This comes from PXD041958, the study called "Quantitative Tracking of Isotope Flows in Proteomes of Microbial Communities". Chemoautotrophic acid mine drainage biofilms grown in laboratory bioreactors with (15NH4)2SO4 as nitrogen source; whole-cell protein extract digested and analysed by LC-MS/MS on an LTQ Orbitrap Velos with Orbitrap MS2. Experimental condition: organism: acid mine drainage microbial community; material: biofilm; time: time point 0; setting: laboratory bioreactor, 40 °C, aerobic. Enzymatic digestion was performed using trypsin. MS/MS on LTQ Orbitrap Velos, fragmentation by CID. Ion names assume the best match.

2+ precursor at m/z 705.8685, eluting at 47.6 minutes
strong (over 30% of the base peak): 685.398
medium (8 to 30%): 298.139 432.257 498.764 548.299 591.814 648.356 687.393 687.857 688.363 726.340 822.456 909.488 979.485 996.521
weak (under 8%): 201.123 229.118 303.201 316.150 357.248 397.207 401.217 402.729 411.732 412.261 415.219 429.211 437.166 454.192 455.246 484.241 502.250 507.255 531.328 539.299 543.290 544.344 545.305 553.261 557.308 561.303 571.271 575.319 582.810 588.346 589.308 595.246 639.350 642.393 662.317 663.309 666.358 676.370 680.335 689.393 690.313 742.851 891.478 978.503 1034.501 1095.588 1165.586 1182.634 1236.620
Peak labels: 201.123 a2, 229.118 b2, 298.139 b3-H2O, 316.150 b3, 397.207 b4-H2O, 402.729 y8-H2O^2, 411.732 y8^2, 415.219 b4, 432.257 y4, 455.246 y9^2, 484.241 b5-H2O, 498.764 y10^2, 502.250 b5, 531.328 y5, 548.299 y11^2, 571.271 b6-H2O, 582.810 y12-H2O^2, 588.346 y6, 591.814 y12^2, 639.350 y13-H2O^2, 648.356 y13^2, 685.398 y7, 726.340 b7, 822.456 y8, 891.478 y9-H2O, 909.488 y9, 978.503 y10-H2O, 979.485 b10, 996.521 y10, 1095.588 y11, 1165.586 b12, 1236.620 b13
What it could be:
1. N(+0.98)LSVSSHPGVSVAR (high)
Modifications: deamidation on N1 | Elemental formula: C59H99N19O21 | Monoisotopic mass: 1409.7263 Da | Explained intensity: 78% | Cleavages seen: 12 of 13 | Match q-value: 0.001